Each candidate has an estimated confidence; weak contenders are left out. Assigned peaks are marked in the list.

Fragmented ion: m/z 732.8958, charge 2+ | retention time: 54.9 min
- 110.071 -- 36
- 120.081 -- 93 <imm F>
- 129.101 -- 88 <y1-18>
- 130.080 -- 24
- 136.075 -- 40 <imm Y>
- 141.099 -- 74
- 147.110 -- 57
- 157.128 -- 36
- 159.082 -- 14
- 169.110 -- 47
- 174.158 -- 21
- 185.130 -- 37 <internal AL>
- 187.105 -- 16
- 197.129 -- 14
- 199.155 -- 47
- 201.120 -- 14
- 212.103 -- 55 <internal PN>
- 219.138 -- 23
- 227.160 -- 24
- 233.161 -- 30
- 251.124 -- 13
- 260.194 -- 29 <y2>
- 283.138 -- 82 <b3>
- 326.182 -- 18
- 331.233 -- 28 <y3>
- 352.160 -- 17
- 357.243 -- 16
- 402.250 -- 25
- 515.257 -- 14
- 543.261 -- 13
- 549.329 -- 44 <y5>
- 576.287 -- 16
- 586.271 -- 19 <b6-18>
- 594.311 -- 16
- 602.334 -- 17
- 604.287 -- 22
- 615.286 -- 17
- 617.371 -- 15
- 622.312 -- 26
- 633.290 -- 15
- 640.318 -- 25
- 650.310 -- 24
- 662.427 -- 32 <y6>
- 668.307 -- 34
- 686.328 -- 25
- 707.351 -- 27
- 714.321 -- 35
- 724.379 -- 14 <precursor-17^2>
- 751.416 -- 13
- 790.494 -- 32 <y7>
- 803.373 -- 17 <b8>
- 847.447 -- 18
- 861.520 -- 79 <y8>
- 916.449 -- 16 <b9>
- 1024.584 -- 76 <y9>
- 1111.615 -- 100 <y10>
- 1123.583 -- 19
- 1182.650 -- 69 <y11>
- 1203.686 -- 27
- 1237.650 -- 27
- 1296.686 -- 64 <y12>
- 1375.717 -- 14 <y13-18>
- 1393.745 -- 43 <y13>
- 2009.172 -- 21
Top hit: APNASYAQIFAALK
Estimated probability: 0.99
PTMs: none; Formula: C68H105N17O19; Theoretical neutral mass: 1463.7773 Da; Bond coverage: 11 of 13; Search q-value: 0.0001; Measured neutral mass: 1463.777 Da; Order taken from the database: F10-A11, L13-K14

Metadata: The digestion used trypsin.